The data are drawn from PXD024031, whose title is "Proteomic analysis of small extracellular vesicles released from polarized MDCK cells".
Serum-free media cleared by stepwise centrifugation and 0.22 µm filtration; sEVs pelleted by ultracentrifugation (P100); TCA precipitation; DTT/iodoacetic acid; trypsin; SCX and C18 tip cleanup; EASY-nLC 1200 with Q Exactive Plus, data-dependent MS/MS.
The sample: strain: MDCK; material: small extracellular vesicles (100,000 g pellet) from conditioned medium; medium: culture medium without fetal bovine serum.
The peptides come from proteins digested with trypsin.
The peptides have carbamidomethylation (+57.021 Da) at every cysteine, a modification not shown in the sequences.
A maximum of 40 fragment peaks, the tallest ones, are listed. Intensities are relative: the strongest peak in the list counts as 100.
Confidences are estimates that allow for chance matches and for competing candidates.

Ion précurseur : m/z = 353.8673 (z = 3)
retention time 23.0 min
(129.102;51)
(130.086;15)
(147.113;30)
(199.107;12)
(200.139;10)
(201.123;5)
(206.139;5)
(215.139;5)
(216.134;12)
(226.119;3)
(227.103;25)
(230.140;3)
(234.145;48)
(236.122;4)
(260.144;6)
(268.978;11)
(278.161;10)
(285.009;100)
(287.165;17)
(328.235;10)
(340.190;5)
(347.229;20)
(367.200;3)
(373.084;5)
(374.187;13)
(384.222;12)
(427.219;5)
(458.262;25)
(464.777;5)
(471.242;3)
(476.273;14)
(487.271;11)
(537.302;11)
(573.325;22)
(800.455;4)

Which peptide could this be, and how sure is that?
1) MKNLPEISK 0.99

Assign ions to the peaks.
y1-H2O 129.102, y2 234.145, y1 147.113, y4-H2O 458.262, int(PE) 227.103, y5 573.325, y3 347.229, y5^2+ 287.165, y1-NH3 130.086, y4 476.273, b3 374.187, y2-H2O 216.134, int(PE-CO) 199.107, b4 487.271, y5-H2O^2+ 278.161, b2 260.144, int(IS) 201.123, y8^2+ 464.777, int(PEIS) 427.219, int(LPE) 340.190, y7 800.455